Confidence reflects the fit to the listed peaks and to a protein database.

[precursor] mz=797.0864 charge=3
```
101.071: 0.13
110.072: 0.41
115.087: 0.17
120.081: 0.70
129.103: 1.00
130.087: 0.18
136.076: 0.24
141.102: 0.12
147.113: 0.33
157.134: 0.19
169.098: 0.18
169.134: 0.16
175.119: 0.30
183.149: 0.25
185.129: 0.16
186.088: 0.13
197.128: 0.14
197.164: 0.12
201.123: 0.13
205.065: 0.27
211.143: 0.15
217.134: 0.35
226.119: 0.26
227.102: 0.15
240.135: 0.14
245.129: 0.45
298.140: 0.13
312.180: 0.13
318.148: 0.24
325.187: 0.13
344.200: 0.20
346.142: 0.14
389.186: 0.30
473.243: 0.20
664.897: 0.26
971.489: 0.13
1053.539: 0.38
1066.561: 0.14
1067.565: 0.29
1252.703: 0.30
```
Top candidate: AIM(+15.99)GLPFVEYPAIDRPSGGVGVK (prob. 60%) or none of these (prob. 40%)
Observed mass: 2388.237 Da
Matched peaks:
120.081  imm(F)
129.103  y1-H2O+
130.087  y1-NH3+
136.076  imm(Y)
147.113  y1+
157.134  a2+
185.129  b2+
318.148  IM(+15.99)G internal
325.187  b4-CH4SO+
389.186  b4+
473.243  PFVE internal
1067.565  y11-NH3+
1252.703  y13+

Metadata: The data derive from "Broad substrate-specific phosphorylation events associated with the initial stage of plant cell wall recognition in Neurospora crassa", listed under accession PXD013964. Sample species: Neurospora crassa. The sample was digested using trypsin. Measured on Q Exactive.